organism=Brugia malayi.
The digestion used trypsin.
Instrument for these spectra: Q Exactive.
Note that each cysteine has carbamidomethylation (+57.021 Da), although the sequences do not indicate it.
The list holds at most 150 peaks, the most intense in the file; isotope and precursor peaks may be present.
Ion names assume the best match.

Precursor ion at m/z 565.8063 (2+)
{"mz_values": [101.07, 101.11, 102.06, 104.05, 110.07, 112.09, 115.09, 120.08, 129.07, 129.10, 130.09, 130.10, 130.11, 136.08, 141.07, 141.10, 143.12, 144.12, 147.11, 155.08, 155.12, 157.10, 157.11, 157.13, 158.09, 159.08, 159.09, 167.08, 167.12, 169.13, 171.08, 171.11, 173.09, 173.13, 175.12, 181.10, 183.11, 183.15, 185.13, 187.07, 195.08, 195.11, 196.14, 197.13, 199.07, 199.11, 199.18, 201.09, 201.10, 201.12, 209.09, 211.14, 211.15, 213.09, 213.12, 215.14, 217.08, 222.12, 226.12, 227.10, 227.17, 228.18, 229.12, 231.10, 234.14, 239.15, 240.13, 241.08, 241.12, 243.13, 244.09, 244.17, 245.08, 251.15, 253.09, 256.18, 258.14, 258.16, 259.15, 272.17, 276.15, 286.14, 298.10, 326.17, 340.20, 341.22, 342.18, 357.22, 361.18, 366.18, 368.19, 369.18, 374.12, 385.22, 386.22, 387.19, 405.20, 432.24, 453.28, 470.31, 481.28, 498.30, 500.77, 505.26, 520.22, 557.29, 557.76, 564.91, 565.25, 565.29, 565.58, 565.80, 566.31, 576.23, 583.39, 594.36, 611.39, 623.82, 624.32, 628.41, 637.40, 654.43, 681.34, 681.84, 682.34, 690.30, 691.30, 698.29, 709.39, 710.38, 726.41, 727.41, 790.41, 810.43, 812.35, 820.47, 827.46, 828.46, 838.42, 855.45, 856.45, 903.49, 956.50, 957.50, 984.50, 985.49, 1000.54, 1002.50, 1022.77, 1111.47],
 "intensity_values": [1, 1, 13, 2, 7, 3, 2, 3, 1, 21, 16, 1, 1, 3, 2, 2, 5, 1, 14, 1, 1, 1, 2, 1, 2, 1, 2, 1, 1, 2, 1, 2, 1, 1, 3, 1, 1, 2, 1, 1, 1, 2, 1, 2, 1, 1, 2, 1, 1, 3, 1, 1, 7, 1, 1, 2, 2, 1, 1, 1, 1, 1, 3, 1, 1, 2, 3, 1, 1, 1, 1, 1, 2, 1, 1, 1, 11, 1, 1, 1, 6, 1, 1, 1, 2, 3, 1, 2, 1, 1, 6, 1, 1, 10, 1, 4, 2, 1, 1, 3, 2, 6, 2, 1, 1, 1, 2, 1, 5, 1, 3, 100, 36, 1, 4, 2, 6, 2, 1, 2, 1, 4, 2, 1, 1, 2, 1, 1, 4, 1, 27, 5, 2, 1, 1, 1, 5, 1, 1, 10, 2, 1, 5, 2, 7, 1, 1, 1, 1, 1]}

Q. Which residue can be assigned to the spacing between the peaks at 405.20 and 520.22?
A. For a gap of 115.02, the match is aspartate (D), with residue mass 115.03.

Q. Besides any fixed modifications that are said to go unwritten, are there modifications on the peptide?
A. No modification to report.

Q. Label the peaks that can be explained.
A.
147.11,y1
276.15,y2
405.20,y3
520.22,y4
256.18,b2
385.22,b3
498.30,b4
611.39,b5
726.41,b6
855.45,b7
984.50,b8
129.10,y1-H2O
130.09,y1-NH3
258.14,y2-H2O
387.19,y3-H2O
956.50,y8-H2O
239.15,b2-NH3
368.19,b3-NH3
481.28,b4-NH3
594.36,b5-NH3
709.39,b6-NH3
838.42,b7-NH3
228.18,a2
357.22,a3
470.31,a4
583.39,a5
827.46,a7
557.29,precursor-NH3(2+)
565.80,precursor(2+)
199.18,int. IL-CO
201.12,int. VE-CO
215.14,int. EI-CO
217.08,int. DE-CO
227.17,int. IL
229.12,int. VE
243.13,int. EI
245.08,int. DE
374.12,int. DEE
101.11,imm(K)
102.06,imm(E)
112.09,imm(R-NH3)
130.11,y1-H2O+i
259.15,y2-H2O+i
386.22,b3+i
566.31,precursor(2+)+i
710.38,b6-NH3+i
727.41,b6+i
828.46,a7+i
856.45,b7+i
957.50,y8-H2O+i
985.49,b8+i

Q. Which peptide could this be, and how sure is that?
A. RVEILDEEK
P(correct): 0.99
Likely co-fragmented peptide: MPIWVGDVSK/2 at m/z 566.30, with y2 234.14, b3 342.18, y5 505.26, y7 790.41, y8 903.49, y9 1000.54